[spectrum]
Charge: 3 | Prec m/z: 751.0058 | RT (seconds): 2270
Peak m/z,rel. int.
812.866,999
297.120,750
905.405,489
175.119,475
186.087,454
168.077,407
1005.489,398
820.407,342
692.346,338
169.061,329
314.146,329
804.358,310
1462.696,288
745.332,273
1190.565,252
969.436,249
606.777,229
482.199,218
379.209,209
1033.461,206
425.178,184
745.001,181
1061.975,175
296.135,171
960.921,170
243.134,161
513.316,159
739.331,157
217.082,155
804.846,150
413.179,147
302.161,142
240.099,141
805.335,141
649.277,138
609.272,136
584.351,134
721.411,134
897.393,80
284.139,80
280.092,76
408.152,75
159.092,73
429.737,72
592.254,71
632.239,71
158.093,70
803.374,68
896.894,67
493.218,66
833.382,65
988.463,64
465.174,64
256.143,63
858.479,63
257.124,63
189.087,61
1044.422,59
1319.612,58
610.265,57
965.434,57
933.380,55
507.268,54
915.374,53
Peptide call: QGQQGQPWEGQGQQGQQGFR plus a sodium ion in place of a proton (+21.982 Da), site not determined
P(correct): 90%
Measured neutral mass: 2249.996 Da
Peak annotations:
812.866	y14++
297.120	b3-NH3
905.405	y16++
175.119	y1
186.087	b2
168.077	b2-H2O
1005.489	y9
820.407	y7
692.346	y6
169.061	b2-NH3
314.146	b3
804.358	y14-NH3++
745.332	precursor-NH3+++
1190.565	y11
969.436	y17++
482.199	b5-NH3
379.209	y3
1033.461	y18++
425.178	b4-NH3
745.001	precursor-H2O+++
1061.975	y19++
296.135	b3-H2O
960.921	y17-NH3++
609.272	b6-H2O
897.393	y16-NH3++ iso1
284.139	int PW
159.092	imm. W
158.093	a2
803.374	y7-NH3
896.894	y16-NH3++
988.463	y9-NH3
256.143	int PW-CO
257.124	int QQ
1044.422	b9-NH3
507.268	y4

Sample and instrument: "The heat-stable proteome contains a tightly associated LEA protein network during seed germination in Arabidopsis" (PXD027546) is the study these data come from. Organism of origin: Arabidopsis thaliana. The sample: strain: Col-0; genotype: wild type; extract: heat-stable protein fraction. The protease used was trypsin. The mass spectrometer used was Q Exactive HF, with HCD as the fragmentation method.